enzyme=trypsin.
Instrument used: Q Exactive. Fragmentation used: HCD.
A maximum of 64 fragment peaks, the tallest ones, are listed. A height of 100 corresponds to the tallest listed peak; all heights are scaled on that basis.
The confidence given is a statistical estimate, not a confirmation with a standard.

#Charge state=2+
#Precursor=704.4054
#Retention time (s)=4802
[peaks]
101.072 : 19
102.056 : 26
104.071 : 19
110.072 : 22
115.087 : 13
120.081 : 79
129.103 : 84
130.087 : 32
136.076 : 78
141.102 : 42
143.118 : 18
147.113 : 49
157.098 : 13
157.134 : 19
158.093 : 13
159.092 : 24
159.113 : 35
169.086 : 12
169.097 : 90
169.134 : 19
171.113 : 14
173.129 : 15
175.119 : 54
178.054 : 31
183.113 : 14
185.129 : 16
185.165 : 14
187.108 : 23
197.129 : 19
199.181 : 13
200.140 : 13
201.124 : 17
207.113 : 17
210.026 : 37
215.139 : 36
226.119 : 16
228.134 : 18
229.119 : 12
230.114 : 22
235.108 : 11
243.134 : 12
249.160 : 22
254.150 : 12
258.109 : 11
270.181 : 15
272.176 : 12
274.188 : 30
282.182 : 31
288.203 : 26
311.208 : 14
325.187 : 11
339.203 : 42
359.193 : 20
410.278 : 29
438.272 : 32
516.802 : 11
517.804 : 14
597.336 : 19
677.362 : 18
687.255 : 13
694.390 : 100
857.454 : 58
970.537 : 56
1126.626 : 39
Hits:
1. PAIGVIYPPPEVR: very strong
PTMs: none; Theoretical neutral mass: 1406.7922 Da; Backbone bonds with an ion: 9 of 12; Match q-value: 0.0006; Order taken from the database: P1-A2, P9-E11
Fragment assignments:
102.056,E immonium
136.076,Y immonium
141.102,a2
158.093,y1-NH3
169.097,b2
175.119,y1
270.181,int(IGV)
274.188,y2
282.182,b3
311.208,a4
339.203,b4
410.278,a5
438.272,b5
597.336,y5
677.362,y6-NH3
694.390,y6
857.454,y7
970.537,y8
1126.626,y10